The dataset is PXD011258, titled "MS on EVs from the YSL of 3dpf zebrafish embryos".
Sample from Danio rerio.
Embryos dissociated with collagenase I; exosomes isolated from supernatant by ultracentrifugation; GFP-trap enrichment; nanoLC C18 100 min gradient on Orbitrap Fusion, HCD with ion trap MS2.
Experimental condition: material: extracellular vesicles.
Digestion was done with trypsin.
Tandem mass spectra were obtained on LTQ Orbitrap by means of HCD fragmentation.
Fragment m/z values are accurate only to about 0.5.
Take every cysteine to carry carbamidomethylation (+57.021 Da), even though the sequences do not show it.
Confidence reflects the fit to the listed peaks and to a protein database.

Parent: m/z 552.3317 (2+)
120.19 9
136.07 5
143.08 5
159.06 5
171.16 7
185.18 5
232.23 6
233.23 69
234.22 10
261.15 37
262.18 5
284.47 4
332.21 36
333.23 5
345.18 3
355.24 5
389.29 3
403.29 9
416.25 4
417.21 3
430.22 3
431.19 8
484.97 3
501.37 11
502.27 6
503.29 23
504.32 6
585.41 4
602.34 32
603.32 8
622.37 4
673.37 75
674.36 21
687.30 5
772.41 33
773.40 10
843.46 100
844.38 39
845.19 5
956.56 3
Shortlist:
* FIAVAVSALGR, very strong
Mods: none
Intensity explained: 84%
Cleavages seen: 9 of 10
Organism: Danio rerio
Neutral mass: 1102.649 Da
Explained peaks:
120.19 9 unassigned
136.07 5 unassigned
143.08 5 unassigned
159.06 5 unassigned
171.16 7 unassigned
185.18 5 unassigned
232.23 6 y2
233.23 69 a2
234.22 10 unassigned
261.15 37 b2
262.18 5 unassigned
284.47 4 unassigned
332.21 36 b3
333.23 5 unassigned
345.18 3 y3
355.24 5 unassigned
389.29 3 unassigned
403.29 9 a4
416.25 4 y4
417.21 3 unassigned
430.22 3 unassigned
431.19 8 b4
484.97 3 unassigned
501.37 11 unassigned
502.27 6 b5
503.29 23 y5
504.32 6 y5 13C
585.41 4 y6-NH3
602.34 32 y6
603.32 8 y6 13C
622.37 4 unassigned
673.37 75 y7
674.36 21 y7 13C
687.30 5 unassigned
772.41 33 y8
773.40 10 y8 13C
843.46 100 y9
844.38 39 y9 13C
845.19 5 unassigned
956.56 3 y10